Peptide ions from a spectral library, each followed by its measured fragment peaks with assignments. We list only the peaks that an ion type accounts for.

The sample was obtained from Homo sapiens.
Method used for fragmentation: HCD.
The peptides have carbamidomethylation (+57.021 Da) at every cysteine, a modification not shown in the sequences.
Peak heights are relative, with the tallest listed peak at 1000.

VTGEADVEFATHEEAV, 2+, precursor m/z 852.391
(1503.667, 384) = y14
(1317.591, 305) = y12
(1246.560, 317) = y11
(1131.537, 315) = y10
(1032.462, 382) = y9
(1014.452, 400) = y9-H2O
(903.421, 418) = y8
(756.354, 264) = y7
(685.316, 517) = y6
(584.268, 907) = y5
(573.251, 331) = b6
(555.243, 252) = b6-H2O
(497.201, 177) = internal THEE
(467.187, 237) = internal HEEA
(439.193, 148) = internal ATHE
(415.182, 152) = internal EADV
(396.151, 171) = internal HEE
(387.187, 287) = b4
(373.135, 336) = internal GEAD
(369.176, 159) = b4-H2O
(368.156, 155) = internal THE
(359.193, 246) = a4
(359.157, 370) = internal TGEA
(288.119, 584) = internal TGE
(267.110, 316) = internal HE
(258.109, 395) = internal GEA
(240.134, 592) = b3-H2O
(239.114, 244) = internal TH
(201.124, 870) = b2
(201.087, 211) = internal EA
(189.123, 169) = y2
(187.071, 750) = internal GE
(183.113, 313) = b2-H2O
(173.129, 1000) = a2
(159.077, 409) = internal TG
(141.066, 148) = internal TG-H2O
Probability: 0.99

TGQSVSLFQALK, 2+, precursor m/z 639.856
(1115.563, 55) = b11-NH3
(992.575, 722) = y9
(905.541, 332) = y8
(806.475, 1000) = y7
(719.443, 159) = y6
(631.338, 129) = precursor-NH3++
(606.359, 272) = y5
(551.812, 164) = y10-H2O++
(459.292, 149) = y4
(455.221, 94) = b5-H2O
(374.165, 111) = b4
(356.156, 193) = b4-H2O
(347.170, 56) = internal FQA
(331.232, 133) = y3
(287.134, 246) = b3
(276.134, 85) = internal FQ
(273.118, 59) = internal GQS
(260.196, 72) = y2
(259.138, 54) = a3
(255.107, 58) = internal GQS-H2O
(216.098, 68) = internal QS
(201.123, 79) = internal SL
(198.087, 75) = internal QS-H2O
(186.086, 107) = internal GQ
(159.076, 252) = b2
(147.113, 165) = y1
(141.066, 48) = b2-H2O
(131.081, 104) = a2
(130.086, 128) = y1-NH3
(129.102, 119) = y1-H2O
(120.081, 192) = immonium F
(101.071, 529) = immonium Q
Probability: 0.99

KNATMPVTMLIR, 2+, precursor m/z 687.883
(1246.662, 318) = y11
(1229.640, 34) = y11-NH3
(1132.620, 313) = y10
(1114.610, 19) = y10-H2O
(1061.582, 258) = y9
(960.535, 255) = y8
(829.494, 1000) = y7
(812.462, 25) = y7-NH3
(732.443, 30) = y6
(679.372, 162) = precursor-NH3++
(678.878, 76) = precursor-H2O++
(633.373, 58) = y5
(546.269, 122) = b5
(542.299, 30) = internal PVTML
(529.248, 53) = b5-NH3
(528.259, 81) = b5-H2O
(518.273, 17) = a5
(429.215, 17) = internal TMPV
(401.283, 20) = y3
(398.201, 28) = b4-NH3
(397.218, 61) = b4-H2O
(346.179, 16) = internal TML
(314.182, 65) = b3
(298.175, 14) = internal PVT
(297.153, 55) = b3-NH3
(296.170, 54) = b3-H2O
(288.203, 16) = y2
(287.134, 33) = internal NAT
(269.124, 60) = internal NAT-H2O
(243.145, 91) = b2
(226.118, 103) = b2-NH3
(225.135, 21) = b2-H2O
(186.087, 29) = internal NA
(175.119, 84) = y1
(158.092, 21) = y1-NH3
Probability: 0.99

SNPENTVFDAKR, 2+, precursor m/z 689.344
(1176.616, 453) = y10
(1079.560, 235) = y9
(950.507, 737) = y8
(933.486, 339) = y8-NH3
(836.462, 425) = y7
(735.414, 412) = y6
(636.351, 1000) = y5
(588.807, 566) = y10++
(489.286, 113) = y4
(442.197, 76) = internal PENT
(411.155, 82) = b4-NH3
(374.253, 617) = y3
(341.147, 368) = internal NPE
(227.103, 412) = internal PE
(202.083, 275) = b2
(199.109, 425) = internal PE-CO
(175.120, 454) = y1
(120.082, 40) = immonium F
Probability: 0.99

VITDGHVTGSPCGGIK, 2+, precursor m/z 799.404
(1451.708, 34) = b15
(1385.646, 223) = y14
(1338.616, 137) = b14
(1284.608, 83) = y13
(1169.580, 105) = y12
(1112.555, 101) = y11
(975.491, 519) = y10
(967.472, 123) = b10
(957.466, 32) = y10-H2O
(949.471, 80) = b10-H2O
(880.443, 39) = b9
(876.424, 1000) = y9
(823.428, 86) = b8
(790.402, 215) = precursor-H2O++
(775.376, 327) = y8
(749.866, 116) = y15++
(722.380, 281) = b7
(718.358, 117) = y7
(694.393, 70) = a7
(693.326, 448) = y14++
(684.317, 132) = y14-H2O++
(642.807, 101) = y13++
(631.324, 348) = y6
(623.315, 360) = b6
(595.323, 166) = a6
(585.292, 145) = y12++
(556.780, 131) = y11++
(411.161, 96) = internal TDGH
(374.240, 91) = y4
(317.217, 36) = y3
(260.197, 39) = y2
(237.134, 33) = internal HV
(215.139, 37) = internal IT
(213.160, 170) = b2
(195.088, 65) = internal GH
(185.165, 316) = a2
(147.113, 158) = y1
(130.086, 86) = y1-NH3
(129.102, 190) = y1-H2O
(110.072, 135) = immonium H
Probability: 0.99